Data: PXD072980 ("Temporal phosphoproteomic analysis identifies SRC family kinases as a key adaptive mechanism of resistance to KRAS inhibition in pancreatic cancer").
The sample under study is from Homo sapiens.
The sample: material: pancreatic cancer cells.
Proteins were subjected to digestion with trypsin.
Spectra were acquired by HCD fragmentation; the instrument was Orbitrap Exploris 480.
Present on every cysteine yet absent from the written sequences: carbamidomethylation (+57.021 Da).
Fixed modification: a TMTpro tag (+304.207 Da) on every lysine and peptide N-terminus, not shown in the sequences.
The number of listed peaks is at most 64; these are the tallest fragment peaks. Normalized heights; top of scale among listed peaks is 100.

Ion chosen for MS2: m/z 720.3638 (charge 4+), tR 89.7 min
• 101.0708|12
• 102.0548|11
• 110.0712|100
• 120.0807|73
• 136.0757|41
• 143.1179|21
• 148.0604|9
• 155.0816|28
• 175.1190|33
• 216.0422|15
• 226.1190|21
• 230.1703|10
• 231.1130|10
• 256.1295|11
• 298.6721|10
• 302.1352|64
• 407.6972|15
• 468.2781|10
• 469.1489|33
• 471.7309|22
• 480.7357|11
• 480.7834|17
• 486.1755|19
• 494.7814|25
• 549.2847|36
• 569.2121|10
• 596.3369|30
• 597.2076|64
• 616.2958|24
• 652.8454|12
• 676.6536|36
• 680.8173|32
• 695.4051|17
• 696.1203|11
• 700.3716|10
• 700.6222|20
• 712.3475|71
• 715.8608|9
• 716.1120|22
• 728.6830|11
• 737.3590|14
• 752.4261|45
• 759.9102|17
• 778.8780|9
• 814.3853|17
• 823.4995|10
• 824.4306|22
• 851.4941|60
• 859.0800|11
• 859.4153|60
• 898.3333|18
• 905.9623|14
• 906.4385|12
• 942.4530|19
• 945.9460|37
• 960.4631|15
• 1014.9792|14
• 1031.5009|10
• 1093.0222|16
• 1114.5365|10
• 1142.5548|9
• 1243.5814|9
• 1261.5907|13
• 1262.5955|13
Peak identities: 175.12 -> y1 | 652.85 -> y7^2+ | 759.91 -> y9^2+ | 824.43 -> y10^2+ | 945.95 -> y11^2+ | 676.65 -> y12^3+ | 728.68 -> y14^3+ | 468.28 -> b1 | 596.34 -> b2 | 695.41 -> b3 | 752.43 -> b4 | 851.49 -> b5 | 494.78 -> b6^2+ | 616.30 -> b7^2+ | 680.82 -> b8^2+ | 737.36 -> b9^2+ | 778.88 -> b10-18^2+ | 823.50 -> a5 | 715.86 -> precursor-18^4+ | 716.11 -> precursor-17^4+ | 101.07 -> immonium Q | 102.05 -> immonium E | 110.07 -> immonium H | 120.08 -> immonium F | 136.08 -> immonium Y | 216.04 -> immonium Y(ph)
Top hit: YQVGVHY(+79.97)ELTEEEKFYR, probability 99%
Elemental formula: C117[13C]14H195N26[15N]4O40P
Intensity explained: 48%
Bonds covered: 11 of 16
Protein's organism: Homo sapiens